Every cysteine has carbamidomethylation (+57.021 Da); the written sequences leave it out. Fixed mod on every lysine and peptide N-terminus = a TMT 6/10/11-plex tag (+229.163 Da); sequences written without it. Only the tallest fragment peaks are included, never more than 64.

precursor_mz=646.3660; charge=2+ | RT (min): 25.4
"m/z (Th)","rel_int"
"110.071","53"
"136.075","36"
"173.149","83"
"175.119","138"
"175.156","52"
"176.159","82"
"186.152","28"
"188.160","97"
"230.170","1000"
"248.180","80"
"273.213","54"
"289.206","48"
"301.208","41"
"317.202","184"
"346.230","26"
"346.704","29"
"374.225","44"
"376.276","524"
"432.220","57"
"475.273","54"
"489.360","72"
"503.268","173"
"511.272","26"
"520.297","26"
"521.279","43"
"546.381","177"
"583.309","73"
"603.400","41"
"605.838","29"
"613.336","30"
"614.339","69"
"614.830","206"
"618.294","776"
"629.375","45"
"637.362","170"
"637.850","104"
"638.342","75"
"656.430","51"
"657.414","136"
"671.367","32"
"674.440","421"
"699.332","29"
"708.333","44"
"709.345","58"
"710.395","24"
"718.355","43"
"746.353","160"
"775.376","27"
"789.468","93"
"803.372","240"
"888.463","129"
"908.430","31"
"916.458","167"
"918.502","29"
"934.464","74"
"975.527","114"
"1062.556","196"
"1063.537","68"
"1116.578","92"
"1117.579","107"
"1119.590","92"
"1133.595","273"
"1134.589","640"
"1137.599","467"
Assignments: cleaved tag at 230.17 | a1 at 289.21 | b1 at 317.20 | a2 at 346.23 | b2 at 374.23 | y1 at 376.28 | a3 at 475.27 | y2 at 489.36 | b3 at 503.27 | y3 at 546.38 | b4 at 618.29 | prec-18(2+) at 637.36 | prec-17(2+) at 637.85 | y4-18 at 656.43 | y4-17 at 657.41 | y4 at 674.44 | a5 at 718.36 | b5 at 746.35 | a6 at 775.38 | y5 at 789.47 | b6 at 803.37 | a7 at 888.46 | b7 at 916.46 | y6 at 918.50 | y7 at 975.53
Candidate: SGEDQGIK, probability 99%
PTMs: only the fixed ones
Precursor mass error: -0.8 ppm
Explained intensity: 57%
Protein match: Death-inducer obliterator 1 (Dido1, Q8C9B9)
Position in protein: 357-364
Species: Mus musculus
Stretches of unproven order: none

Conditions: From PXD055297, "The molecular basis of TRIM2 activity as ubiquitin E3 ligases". The study covers Homo sapiens and Mus musculus. Sample conditions: method: TMT isobaric labelling, high pH reversed-phase fractionation, nanoLC-MS/MS DDA; fraction: fraction 7. Digestion protease: trypsin. The technique used to fragment the peptides was HCD.